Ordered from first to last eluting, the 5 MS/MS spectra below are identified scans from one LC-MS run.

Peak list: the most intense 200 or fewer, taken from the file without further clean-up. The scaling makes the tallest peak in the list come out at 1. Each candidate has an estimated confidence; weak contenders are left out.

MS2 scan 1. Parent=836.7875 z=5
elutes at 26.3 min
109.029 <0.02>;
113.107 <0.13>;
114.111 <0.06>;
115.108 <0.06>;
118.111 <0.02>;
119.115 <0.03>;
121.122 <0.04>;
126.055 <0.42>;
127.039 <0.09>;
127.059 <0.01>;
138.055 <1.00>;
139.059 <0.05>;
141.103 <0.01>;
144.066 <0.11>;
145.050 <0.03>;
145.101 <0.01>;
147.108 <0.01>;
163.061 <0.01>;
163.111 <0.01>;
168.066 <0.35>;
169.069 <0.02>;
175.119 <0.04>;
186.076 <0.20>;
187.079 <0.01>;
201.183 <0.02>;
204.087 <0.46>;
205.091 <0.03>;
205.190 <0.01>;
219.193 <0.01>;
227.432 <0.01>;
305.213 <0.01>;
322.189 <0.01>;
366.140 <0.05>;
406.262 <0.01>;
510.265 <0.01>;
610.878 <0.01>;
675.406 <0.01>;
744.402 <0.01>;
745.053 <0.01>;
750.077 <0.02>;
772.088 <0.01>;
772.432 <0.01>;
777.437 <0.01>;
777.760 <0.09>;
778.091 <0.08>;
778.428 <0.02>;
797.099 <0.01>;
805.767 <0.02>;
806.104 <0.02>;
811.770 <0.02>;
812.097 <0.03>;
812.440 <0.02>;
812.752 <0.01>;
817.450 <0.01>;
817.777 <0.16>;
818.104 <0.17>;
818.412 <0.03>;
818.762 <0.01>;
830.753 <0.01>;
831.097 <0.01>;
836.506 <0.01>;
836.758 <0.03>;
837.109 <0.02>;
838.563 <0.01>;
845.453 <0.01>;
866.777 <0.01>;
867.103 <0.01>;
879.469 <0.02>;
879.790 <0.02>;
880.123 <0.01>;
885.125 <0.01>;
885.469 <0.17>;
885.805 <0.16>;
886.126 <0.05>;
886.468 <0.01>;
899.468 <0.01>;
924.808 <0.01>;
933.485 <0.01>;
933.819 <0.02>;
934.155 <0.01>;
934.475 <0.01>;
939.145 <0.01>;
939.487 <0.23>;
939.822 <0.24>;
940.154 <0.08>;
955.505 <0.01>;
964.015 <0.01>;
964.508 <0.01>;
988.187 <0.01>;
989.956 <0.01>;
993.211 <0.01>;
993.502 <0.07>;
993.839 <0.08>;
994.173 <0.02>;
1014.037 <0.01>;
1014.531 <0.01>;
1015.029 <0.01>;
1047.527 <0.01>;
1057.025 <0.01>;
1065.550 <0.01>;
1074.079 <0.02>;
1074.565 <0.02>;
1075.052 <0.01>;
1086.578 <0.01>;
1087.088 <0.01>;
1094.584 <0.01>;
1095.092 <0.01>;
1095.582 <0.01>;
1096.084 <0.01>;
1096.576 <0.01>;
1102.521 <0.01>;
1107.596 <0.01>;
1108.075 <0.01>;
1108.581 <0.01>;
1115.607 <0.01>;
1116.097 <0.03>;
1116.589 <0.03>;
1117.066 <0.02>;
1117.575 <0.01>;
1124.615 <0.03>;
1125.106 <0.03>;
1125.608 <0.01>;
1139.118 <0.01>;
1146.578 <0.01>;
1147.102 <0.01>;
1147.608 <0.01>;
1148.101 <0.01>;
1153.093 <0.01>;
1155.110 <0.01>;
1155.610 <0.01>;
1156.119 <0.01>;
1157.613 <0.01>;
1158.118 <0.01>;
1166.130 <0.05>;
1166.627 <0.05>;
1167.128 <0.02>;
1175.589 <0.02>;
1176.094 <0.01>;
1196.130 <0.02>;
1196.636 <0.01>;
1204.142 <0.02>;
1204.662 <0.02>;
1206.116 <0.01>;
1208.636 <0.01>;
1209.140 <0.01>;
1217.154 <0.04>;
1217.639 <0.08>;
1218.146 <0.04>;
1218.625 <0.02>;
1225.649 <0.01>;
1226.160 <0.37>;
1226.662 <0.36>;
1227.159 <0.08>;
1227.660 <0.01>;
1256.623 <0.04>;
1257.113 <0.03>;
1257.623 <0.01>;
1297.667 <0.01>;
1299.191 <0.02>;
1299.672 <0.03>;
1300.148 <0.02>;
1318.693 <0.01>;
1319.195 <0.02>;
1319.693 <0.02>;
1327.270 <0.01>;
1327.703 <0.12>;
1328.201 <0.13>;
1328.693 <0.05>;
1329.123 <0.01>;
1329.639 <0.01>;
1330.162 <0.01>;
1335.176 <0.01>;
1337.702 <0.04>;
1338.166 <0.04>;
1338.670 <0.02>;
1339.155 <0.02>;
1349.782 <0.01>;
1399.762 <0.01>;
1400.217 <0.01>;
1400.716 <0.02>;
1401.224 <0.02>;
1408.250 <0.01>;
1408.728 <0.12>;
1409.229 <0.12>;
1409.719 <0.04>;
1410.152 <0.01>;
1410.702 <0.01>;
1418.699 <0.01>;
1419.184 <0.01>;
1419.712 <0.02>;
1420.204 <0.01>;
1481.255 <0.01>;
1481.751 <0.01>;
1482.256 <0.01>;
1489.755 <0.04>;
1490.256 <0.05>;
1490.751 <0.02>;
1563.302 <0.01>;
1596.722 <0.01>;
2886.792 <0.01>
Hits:
* [+304.2054]-TK[+304.2054]PREEQFN[+1930.6923]STFR picked at isotope +1: 0.90
Monoisotopic mass: 4177.9145 Da | Measured neutral mass: 4178.901 Da (M+1 peak) | Residues the ladder does not order: T1-K2, P3-E6, Q7-F12
Assigned peaks: 113.107 [reporter ion], 114.111 [reporter ion], 115.108 [reporter ion], 118.111 [reporter ion], 119.115 [reporter ion], 121.122 [reporter ion], 138.055 [HexNAc fragment oxonium], 139.059 [HexNAc fragment oxonium 13C], 144.066 [HexNAc fragment oxonium], 168.066 [HexNAc-2H2O oxonium], 169.069 [HexNAc-2H2O oxonium 13C], 175.119 [y1], 186.076 [HexNAc-H2O oxonium], 187.079 [HexNAc-H2O oxonium 13C], 204.087 [HexNAc oxonium], 205.091 [HexNAc oxonium 13C], 305.213 [cleaved tag], 366.140 [HexHexNAc oxonium], 675.406 [b6²⁺], 750.077 [Y0³⁺], 817.777 [Y1³⁺], 838.563 [b2], 885.469 [Y2³⁺], 885.805 [Y2³⁺ 13C], 939.487 [Y3³⁺], 939.822 [Y3³⁺ 13C], 940.154 [Y3³⁺ 13C2], 993.502 [Y4³⁺], 993.839 [Y4³⁺ 13C], 994.173 [Y4³⁺ 13C2], 1124.615 [Y0²⁺], 1226.160 [Y1²⁺], 1226.662 [Y1²⁺ 13C], 1227.159 [Y1²⁺ 13C2], 1227.660 [Y1²⁺ 13C3], 1299.191 [Y1+Fuc²⁺], 1327.703 [Y2²⁺], 1328.201 [Y2²⁺ 13C], 1328.693 [Y2²⁺ 13C2], 1408.728 [Y3²⁺], 1409.229 [Y3²⁺ 13C], 1409.719 [Y3²⁺ 13C2], 1489.755 [Y4²⁺], 1490.256 [Y4²⁺ 13C], 1490.751 [Y4²⁺ 13C2]

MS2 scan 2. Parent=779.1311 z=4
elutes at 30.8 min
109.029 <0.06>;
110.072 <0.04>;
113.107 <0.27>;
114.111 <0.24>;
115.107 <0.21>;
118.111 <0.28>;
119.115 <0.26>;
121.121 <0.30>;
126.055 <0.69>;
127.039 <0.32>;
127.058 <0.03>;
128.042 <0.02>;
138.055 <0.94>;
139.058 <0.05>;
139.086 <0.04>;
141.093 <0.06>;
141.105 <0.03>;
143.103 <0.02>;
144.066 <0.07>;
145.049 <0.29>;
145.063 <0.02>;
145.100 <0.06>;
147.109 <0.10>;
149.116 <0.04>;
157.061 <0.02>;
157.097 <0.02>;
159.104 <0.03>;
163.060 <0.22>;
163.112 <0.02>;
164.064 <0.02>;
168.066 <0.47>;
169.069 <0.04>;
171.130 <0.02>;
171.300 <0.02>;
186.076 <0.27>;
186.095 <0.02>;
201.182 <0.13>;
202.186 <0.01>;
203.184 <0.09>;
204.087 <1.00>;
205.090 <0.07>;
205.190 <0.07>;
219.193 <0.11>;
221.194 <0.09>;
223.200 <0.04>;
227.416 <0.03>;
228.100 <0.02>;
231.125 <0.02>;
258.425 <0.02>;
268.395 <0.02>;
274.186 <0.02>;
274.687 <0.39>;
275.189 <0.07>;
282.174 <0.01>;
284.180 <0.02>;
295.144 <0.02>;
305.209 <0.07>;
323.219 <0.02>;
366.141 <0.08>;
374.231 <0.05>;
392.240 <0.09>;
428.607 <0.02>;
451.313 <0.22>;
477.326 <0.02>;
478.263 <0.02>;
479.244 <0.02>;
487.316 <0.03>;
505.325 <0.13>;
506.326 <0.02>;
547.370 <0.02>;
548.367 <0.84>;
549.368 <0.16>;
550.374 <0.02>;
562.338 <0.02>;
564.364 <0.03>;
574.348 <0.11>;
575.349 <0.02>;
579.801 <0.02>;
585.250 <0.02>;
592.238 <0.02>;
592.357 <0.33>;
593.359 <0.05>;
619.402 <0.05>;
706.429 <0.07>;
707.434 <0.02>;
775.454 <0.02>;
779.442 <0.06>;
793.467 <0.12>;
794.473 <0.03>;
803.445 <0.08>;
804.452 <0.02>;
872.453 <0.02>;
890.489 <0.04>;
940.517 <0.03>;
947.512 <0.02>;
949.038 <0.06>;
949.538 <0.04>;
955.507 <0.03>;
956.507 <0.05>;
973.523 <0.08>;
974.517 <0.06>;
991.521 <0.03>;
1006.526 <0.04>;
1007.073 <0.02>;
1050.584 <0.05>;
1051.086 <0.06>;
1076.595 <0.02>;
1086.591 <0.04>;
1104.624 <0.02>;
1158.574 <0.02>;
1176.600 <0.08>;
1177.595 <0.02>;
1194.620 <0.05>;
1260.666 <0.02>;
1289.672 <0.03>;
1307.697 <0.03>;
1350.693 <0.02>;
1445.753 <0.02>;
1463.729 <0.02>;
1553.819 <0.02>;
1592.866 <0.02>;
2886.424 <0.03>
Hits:
* [+304.2054]-SLSPN[+1216.4229]STISSAPK[+304.2054]: 0.90
Monoisotopic mass: 3112.5006 Da | Measured neutral mass: 3112.495 Da | Residues the ladder does not order: P4-N5
Assigned peaks: 113.107 [reporter ion], 114.111 [reporter ion], 115.107 [reporter ion], 118.111 [reporter ion], 119.115 [reporter ion], 121.121 [reporter ion], 138.055 [HexNAc fragment oxonium], 139.058 [HexNAc fragment oxonium 13C], 144.066 [HexNAc fragment oxonium], 168.066 [HexNAc-2H2O oxonium], 169.069 [HexNAc-2H2O oxonium 13C], 186.076 [HexNAc-H2O oxonium], 204.087 [HexNAc oxonium], 205.090 [HexNAc oxonium 13C], 274.687 [y2²⁺], 275.189 [y2²⁺ 13C], 305.209 [cleaved tag], 366.141 [HexHexNAc oxonium], 392.240 [b1], 451.313 [y1], 477.326 [a2], 487.316 [b2-H2O], 505.325 [b2], 506.326 [b2 13C], 548.367 [y2], 549.368 [y2 13C], 550.374 [y2 13C2], 564.364 [a3], 574.348 [b3-H2O], 575.349 [b3-H2O 13C], 592.357 [b3], 593.359 [b3 13C], 619.402 [y3], 706.429 [y4], 707.434 [y4 13C], 775.454 [y5-H2O], 793.467 [y5], 794.473 [y5 13C], 803.445 [b5], 804.452 [b5 13C], 890.489 [b6], 949.038 [Y0²⁺], 949.538 [Y0²⁺ 13C], 973.523 [b7-H2O], 974.517 [b7-H2O 13C], 991.521 [b7], 1050.584 [Y1²⁺], 1051.086 [Y1²⁺ 13C], 1086.591 [b8-H2O], 1104.624 [b8], 1260.666 [b10-H2O]

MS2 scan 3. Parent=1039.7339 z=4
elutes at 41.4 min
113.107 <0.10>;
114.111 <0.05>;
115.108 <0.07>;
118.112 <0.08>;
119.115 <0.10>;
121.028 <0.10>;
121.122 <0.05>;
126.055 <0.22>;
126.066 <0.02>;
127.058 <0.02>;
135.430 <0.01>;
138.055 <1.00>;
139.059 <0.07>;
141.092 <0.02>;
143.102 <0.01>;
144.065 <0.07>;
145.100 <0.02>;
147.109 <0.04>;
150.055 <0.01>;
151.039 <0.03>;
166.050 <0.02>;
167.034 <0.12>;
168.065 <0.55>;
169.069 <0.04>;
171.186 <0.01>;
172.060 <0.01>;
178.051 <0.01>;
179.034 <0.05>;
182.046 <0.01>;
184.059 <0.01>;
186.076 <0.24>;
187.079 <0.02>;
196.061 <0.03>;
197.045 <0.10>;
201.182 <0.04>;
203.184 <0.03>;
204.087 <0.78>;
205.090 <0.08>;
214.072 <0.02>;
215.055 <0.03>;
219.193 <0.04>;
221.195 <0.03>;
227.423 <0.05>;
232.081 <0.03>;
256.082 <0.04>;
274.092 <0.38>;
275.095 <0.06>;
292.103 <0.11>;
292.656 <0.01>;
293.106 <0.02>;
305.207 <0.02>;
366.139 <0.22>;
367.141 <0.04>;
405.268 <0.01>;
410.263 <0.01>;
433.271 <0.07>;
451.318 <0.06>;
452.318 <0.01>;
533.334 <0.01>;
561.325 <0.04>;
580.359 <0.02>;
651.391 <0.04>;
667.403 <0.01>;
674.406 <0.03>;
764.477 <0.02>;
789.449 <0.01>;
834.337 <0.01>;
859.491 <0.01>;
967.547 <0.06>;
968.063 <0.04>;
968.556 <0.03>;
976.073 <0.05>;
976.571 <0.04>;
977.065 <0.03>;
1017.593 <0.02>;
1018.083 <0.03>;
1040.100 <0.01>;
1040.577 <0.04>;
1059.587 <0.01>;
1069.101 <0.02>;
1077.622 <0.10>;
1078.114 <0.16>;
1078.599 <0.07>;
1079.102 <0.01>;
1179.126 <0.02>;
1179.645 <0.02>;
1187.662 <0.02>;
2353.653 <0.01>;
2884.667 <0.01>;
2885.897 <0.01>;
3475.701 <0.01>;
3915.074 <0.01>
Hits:
* [+304.2054]-QQLN[+2204.7724]ASLQLAEK[+304.2054]: 0.90
Monoisotopic mass: 4154.9084 Da | Measured neutral mass: 4154.906 Da | Residues the ladder does not order: N4-A5, S6-Q8
Assigned peaks: 113.107 [reporter ion], 114.111 [reporter ion], 115.108 [reporter ion], 118.112 [reporter ion], 119.115 [reporter ion], 121.122 [reporter ion], 138.055 [HexNAc fragment oxonium], 139.059 [HexNAc fragment oxonium 13C], 144.065 [HexNAc fragment oxonium], 168.065 [HexNAc-2H2O oxonium], 169.069 [HexNAc-2H2O oxonium 13C], 186.076 [HexNAc-H2O oxonium], 187.079 [HexNAc-H2O oxonium 13C], 204.087 [HexNAc oxonium], 205.090 [HexNAc oxonium 13C], 274.092 [NeuAc-H2O oxonium], 275.095 [NeuAc-H2O oxonium 13C], 292.103 [NeuAc oxonium], 293.106 [NeuAc oxonium 13C], 366.139 [HexHexNAc oxonium], 367.141 [HexHexNAc oxonium 13C], 405.268 [a1], 433.271 [b1], 451.318 [y1], 452.318 [y1 13C], 533.334 [a2], 561.325 [b2], 580.359 [y2], 651.391 [y3], 674.406 [b3], 764.477 [y4], 859.491 [b5], 976.073 [Y0²⁺], 976.571 [Y0²⁺ 13C], 977.065 [Y0²⁺ 13C2], 1077.622 [Y1²⁺], 1078.114 [Y1²⁺ 13C], 1187.662 [b8]

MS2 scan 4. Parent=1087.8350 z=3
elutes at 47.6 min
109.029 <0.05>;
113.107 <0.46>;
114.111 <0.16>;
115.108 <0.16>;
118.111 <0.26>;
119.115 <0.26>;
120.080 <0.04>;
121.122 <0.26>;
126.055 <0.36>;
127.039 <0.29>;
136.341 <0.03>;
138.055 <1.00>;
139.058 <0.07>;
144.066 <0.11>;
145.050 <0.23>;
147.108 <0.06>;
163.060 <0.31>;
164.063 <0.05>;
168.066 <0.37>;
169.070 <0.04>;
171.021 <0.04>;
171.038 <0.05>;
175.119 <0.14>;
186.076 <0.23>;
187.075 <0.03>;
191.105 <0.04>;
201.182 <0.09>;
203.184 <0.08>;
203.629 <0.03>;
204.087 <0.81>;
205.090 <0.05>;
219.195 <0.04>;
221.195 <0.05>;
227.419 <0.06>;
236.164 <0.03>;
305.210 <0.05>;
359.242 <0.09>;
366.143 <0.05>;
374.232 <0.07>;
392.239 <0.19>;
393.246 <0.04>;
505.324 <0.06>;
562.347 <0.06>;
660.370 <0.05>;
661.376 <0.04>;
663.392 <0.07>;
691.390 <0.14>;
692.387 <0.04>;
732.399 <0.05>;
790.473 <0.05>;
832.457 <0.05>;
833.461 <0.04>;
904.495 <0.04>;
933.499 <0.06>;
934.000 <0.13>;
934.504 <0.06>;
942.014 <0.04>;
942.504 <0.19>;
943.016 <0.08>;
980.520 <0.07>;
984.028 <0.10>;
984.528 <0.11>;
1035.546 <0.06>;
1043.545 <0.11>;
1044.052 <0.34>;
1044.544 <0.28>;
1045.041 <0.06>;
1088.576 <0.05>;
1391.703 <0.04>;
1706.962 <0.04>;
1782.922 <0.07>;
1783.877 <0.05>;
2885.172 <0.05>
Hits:
* [+304.2054]-SLGEVN[+1378.4757]FTATAEALR: 0.90
Monoisotopic mass: 3260.4860 Da | Measured neutral mass: 3260.483 Da | Residues the ladder does not order: T8-A9, T10-E12, A13-L14
Assigned peaks: 113.107 [reporter ion], 114.111 [reporter ion], 115.108 [reporter ion], 118.111 [reporter ion], 119.115 [reporter ion], 121.122 [reporter ion], 138.055 [HexNAc fragment oxonium], 139.058 [HexNAc fragment oxonium 13C], 144.066 [HexNAc fragment oxonium], 168.066 [HexNAc-2H2O oxonium], 169.070 [HexNAc-2H2O oxonium 13C], 175.119 [y1], 186.076 [HexNAc-H2O oxonium], 204.087 [HexNAc oxonium], 205.090 [HexNAc oxonium 13C], 305.210 [cleaved tag], 359.242 [y3], 366.143 [HexHexNAc oxonium], 392.239 [b1], 393.246 [b1 13C], 505.324 [b2], 562.347 [b3], 660.370 [y6], 661.376 [y6 13C], 663.392 [a4], 691.390 [b4], 790.473 [b5], 832.457 [y8], 833.461 [y8 13C], 904.495 [b6], 942.014 [Y0²⁺], 1043.545 [Y1²⁺]

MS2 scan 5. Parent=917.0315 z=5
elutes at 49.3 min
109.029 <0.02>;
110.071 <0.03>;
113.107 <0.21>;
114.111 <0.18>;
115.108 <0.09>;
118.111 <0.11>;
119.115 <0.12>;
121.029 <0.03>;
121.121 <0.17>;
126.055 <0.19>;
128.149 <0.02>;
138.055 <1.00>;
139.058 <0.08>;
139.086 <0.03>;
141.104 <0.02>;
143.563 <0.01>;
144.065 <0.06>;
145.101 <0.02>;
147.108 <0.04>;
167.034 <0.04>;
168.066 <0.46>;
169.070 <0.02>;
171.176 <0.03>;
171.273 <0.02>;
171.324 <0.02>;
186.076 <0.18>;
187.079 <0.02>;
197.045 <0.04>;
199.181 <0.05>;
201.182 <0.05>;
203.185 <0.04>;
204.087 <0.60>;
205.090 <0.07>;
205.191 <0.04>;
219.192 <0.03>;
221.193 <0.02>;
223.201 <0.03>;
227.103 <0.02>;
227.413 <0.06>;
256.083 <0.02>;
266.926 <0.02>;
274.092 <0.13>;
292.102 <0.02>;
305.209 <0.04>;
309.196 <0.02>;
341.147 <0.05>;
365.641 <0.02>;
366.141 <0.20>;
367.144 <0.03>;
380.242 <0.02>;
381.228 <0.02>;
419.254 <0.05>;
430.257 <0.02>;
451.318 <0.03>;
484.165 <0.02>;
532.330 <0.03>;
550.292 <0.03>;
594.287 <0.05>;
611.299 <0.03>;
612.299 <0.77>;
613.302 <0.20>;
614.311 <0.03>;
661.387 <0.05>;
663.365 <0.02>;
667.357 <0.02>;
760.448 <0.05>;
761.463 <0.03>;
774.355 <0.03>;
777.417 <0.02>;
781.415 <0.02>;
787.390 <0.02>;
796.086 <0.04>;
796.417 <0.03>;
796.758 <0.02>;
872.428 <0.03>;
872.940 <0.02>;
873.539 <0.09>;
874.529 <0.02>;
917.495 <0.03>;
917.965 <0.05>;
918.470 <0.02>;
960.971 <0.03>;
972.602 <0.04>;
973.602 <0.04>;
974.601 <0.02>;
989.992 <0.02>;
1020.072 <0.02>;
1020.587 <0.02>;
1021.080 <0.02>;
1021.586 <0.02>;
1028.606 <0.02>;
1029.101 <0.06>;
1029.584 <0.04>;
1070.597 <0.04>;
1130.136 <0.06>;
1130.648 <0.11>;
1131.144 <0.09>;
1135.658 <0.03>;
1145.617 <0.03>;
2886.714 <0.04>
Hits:
* [+304.2054]-NLEVIVYQVEN[+2522.9151]K[+304.2054] picked at isotope +2: 0.90
Monoisotopic mass: 4578.0977 Da | Measured neutral mass: 4580.121 Da (M+2 peak) | Residues the ladder does not order: Q8-N11
Assigned peaks: 113.107 [reporter ion], 114.111 [reporter ion], 115.108 [reporter ion], 118.111 [reporter ion], 119.115 [reporter ion], 121.121 [reporter ion], 138.055 [HexNAc fragment oxonium], 139.058 [HexNAc fragment oxonium 13C], 144.065 [HexNAc fragment oxonium], 168.066 [HexNAc-2H2O oxonium], 169.070 [HexNAc-2H2O oxonium 13C], 186.076 [HexNAc-H2O oxonium], 187.079 [HexNAc-H2O oxonium 13C], 204.087 [HexNAc oxonium], 205.090 [HexNAc oxonium 13C], 274.092 [NeuAc-H2O oxonium], 292.102 [NeuAc oxonium], 305.209 [cleaved tag], 366.141 [HexHexNAc oxonium], 367.144 [HexHexNAc oxonium 13C], 419.254 [b1], 451.318 [y1], 532.330 [b2], 661.387 [b3], 760.448 [b4], 873.539 [b5], 972.602 [b6], 973.602 [b6 13C], 974.601 [b6 13C2], 1028.606 [Y0²⁺], 1029.101 [Y0²⁺ 13C], 1130.136 [Y1²⁺], 1135.658 [b7]

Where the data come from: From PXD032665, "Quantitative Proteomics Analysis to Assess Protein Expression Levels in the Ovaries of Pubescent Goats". Species sampled: Capra hircus. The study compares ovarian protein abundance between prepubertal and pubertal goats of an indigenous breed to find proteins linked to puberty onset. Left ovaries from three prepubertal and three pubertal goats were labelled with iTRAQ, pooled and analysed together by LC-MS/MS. Sample conditions: strain: Anhui white goat; material: ovary; itraq mix: prepubertal and pubertal ovaries. enzyme=trypsin. Recorded on Q Exactive HF.